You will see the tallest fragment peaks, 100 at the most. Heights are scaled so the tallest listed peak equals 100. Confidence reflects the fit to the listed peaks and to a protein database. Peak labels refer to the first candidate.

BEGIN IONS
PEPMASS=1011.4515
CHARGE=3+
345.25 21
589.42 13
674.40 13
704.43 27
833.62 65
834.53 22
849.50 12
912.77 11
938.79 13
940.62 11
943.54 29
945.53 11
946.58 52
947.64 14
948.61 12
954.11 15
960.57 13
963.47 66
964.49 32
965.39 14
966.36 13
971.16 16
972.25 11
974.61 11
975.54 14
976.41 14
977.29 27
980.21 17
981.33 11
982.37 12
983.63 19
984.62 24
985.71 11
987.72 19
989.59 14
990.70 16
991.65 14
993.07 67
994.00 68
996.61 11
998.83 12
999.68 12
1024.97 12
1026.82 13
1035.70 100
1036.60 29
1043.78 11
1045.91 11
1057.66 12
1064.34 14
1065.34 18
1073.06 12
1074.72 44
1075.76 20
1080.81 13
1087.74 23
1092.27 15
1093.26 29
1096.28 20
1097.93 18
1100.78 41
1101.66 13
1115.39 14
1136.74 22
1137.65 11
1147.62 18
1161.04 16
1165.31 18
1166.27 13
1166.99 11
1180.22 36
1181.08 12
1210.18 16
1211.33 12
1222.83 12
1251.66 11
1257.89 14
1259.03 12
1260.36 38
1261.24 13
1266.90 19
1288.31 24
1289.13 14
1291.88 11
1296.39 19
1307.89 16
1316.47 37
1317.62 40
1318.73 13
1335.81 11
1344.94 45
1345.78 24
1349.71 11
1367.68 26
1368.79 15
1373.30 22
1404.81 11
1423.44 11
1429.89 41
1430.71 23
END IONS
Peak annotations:
y3	345.25
y5	589.42
y6	704.43
y8	946.58
y9	1074.72
y11	1317.62
y12	1404.81
y16^2	943.54
y18^2	1035.70
y19^2	1093.26
y20^2	1136.74
y21^2	1180.22
y22^2	1260.36
b6	674.40
b9	963.47
b11	1147.62
b13	1367.68
b18^2	980.21
b20^2	1100.78
b21^2	1165.31
b22^2	1222.83
b23^2	1288.31
b24^2	1344.94
b25^2	1373.30
b26^2	1429.89
y7 or y14^2	833.62
y8 iso1	947.64
b9 iso1	964.49
y9 iso1	1075.76
y11 iso1	1318.73
b13 iso1	1368.79
Possible sequences:
* LDLTAC[Carbamidomethyl]SSDPSGYC[Carbamidomethyl]TSGWQLEDMLGLR	99%
Molecular formula: C127H198N34O46S3; Precursor error: -1.1 ppm; Intensity explained: 46%; Bonds covered: 18 of 26; Protein match: FAS1 domain-containing protein (CHLRE_16g693950v5, A0A2K3CSC7); Location: 632-658

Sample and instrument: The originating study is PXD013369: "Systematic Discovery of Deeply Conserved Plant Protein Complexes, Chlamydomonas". Biological source: Chlamydomonas reinhardtii. Sample details: run type: fraction series; strain: UTEX 2337 (cell wall-less); material: whole cells; extract: nuclear extract (CelLytic PN kit); method: size exclusion fractionation (BioSep-SEC-s4000), Orbitrap Fusion; fraction: 27. The peptides come from proteins digested with trypsin. Fragment m/z values are accurate only to about 0.5.